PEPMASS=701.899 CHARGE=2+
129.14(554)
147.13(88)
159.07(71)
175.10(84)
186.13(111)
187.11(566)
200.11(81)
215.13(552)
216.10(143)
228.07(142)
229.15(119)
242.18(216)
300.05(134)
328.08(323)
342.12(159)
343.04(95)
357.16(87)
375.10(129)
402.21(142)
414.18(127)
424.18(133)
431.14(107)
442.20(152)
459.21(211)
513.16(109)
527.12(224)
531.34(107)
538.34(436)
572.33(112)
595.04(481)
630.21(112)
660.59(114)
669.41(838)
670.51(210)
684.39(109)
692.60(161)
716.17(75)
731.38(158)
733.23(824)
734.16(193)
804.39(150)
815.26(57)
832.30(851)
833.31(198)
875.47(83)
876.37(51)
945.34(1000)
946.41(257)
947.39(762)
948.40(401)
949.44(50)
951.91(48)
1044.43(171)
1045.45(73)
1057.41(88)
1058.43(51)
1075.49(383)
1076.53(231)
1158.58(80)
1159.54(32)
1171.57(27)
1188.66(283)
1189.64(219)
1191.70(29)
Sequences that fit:
* TILKDTTVEGLGR (99%)
Modifications: none | Matched intensity: 46% | Precursor neutral mass: 1401.783 Da | Order not shown by the fragments: T1-I2, G10-G12
Peak labels: y1 at 175.10 | a2 at 187.11 | b2 at 215.13 | a3 at 300.05 | b3 at 328.08 | y4 at 402.21 | y5-H2O at 513.16 | y5 at 531.34 | y10++ at 538.34 | y11++ at 595.04 | y6 at 630.21 | y7 at 731.38 | y8-NH3 at 815.26 | y8 at 832.30 | y8 M+1 at 833.31 | y9 at 947.39 | y9 M+1 at 948.40 | y10-H2O at 1057.41 | y10 at 1075.49 | y10 M+1 at 1076.53 | y11 at 1188.66 | y11 M+1 at 1189.64

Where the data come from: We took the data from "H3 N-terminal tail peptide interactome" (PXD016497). This sample is of Xenopus laevis origin. The sample: material: egg extract; extract: biotinylated H3.3 N-terminal tail peptide pull-down, streptavidin beads. Proteolytic enzyme: trypsin. Instrument: Orbitrap Fusion (fragmentation by HCD). The fragment scans are low resolution (about ±0.5 m/z).